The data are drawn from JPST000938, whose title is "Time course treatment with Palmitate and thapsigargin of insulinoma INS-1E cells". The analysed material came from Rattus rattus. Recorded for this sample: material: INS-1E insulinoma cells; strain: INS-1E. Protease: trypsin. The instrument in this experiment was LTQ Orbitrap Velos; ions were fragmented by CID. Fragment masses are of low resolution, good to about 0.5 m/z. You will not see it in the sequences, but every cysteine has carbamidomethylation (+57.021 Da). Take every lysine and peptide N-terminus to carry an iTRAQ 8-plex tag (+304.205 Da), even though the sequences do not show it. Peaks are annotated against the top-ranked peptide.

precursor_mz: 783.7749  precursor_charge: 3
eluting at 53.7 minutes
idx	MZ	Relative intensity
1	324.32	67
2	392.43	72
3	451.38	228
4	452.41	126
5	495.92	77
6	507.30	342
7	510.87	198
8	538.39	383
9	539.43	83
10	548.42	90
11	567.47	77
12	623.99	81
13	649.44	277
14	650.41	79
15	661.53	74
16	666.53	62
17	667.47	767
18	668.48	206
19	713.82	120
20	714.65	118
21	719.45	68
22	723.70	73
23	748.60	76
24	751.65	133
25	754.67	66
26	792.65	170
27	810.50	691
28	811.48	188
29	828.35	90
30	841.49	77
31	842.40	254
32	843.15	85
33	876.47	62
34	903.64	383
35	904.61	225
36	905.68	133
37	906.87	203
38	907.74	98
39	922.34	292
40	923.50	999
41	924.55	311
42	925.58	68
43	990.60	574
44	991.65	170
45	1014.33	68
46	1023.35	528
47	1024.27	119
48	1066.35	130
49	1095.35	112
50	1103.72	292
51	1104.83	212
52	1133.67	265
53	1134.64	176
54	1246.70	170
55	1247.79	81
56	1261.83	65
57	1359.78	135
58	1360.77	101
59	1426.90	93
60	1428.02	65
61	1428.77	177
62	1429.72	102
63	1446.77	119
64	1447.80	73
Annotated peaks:
- 451.38: y1 +K
- 538.39: y2 +S
- 667.47: y3 +E
- 903.64: y5 +HV
- 990.60: y6 +S
- 495.92: y6++
- 1103.72: y7 +L
- 1426.90: y10 +PLL
- 713.82: y10++
- 828.35: y12++ +DI
- 922.34: y14++ +TS
- 392.43: b1 +S
- 507.30: b2 +D
- 810.50: b5 +TSD
- 923.50: b6 +I
- 510.87: b7++ +P
- 1133.67: b8 +L
- 567.47: b8++
- 1246.70: b9 +L
- 623.99: b9++
- 1359.78: b10 +L
- 1446.77: b11 +S
- 792.65: b12++ +H
- 842.40: b13++ +V
- 906.87: b14++ +E
- 649.44: y3-H2O
- 748.60: y4-H2O
- 539.43: y2 M+1
- 668.48: y3 M+1
- 811.48: b5 M+1
- 904.61: y5 M+1
- 924.55: b6 M+1
- 991.65: y6 M+1
- 1104.83: y7 M+1
- 1134.64: b8 M+1
- 1247.79: b9 M+1
- 1360.77: b10 M+1
- 1428.02: y10 M+1
- 1447.80: b11 M+1
Peptide candidates:
1. SDTSDIPLLLSHVESK | 99%
Mods: only the fixed ones | Intensity explained: 77% | Cleavages seen: 14 of 15 | Measured neutral mass: 2348.303 Da